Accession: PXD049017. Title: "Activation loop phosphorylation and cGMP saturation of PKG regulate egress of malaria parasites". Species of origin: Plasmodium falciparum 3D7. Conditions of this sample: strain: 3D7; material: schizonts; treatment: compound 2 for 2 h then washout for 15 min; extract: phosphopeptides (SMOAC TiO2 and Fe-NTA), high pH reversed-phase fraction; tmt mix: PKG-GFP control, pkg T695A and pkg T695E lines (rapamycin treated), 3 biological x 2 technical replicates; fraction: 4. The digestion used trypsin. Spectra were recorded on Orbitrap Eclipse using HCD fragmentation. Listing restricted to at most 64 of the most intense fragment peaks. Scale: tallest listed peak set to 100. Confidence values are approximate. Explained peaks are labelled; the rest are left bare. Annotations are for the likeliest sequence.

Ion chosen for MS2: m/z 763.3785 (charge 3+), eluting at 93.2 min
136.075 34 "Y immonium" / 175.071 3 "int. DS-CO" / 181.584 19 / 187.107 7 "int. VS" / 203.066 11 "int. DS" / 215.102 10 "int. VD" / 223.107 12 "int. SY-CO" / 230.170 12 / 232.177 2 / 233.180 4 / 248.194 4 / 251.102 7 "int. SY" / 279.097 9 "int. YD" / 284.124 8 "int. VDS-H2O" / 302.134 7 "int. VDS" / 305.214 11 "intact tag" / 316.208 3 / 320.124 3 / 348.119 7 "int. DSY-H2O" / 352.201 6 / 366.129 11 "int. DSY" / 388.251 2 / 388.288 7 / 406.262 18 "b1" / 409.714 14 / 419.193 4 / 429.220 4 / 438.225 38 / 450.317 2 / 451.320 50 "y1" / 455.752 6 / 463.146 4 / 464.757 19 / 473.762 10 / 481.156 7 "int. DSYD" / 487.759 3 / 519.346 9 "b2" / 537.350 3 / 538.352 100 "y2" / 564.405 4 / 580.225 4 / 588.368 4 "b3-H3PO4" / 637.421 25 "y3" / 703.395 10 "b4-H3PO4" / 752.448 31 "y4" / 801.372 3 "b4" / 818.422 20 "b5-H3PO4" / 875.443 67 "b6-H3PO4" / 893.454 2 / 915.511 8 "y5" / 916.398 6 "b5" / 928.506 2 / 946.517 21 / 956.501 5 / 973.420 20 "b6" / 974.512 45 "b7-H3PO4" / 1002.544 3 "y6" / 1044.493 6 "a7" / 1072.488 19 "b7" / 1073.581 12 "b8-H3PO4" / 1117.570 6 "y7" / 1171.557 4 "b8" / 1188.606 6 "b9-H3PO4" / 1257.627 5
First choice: [TMTpro]-TIS[Phospho]DDGVVDSYDVSK[TMTpro]
Confidence: near certain
Alternatives: none close
Modified residues: a TMTpro tag on the N-terminus, phosphorylation on S3 and a TMTpro tag on K15
Elemental formula: C83[13C]14H157N18[15N]4O38P
Theoretical neutral mass: 2287.1118 Da
Bonds covered: 13 of 14
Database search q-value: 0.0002
Source protein: Mannose-6-phosphate isomerase, putative (PF3D7_0801800, Q8IAL6)
Residues: 606-620
Protein's organism: Plasmodium falciparum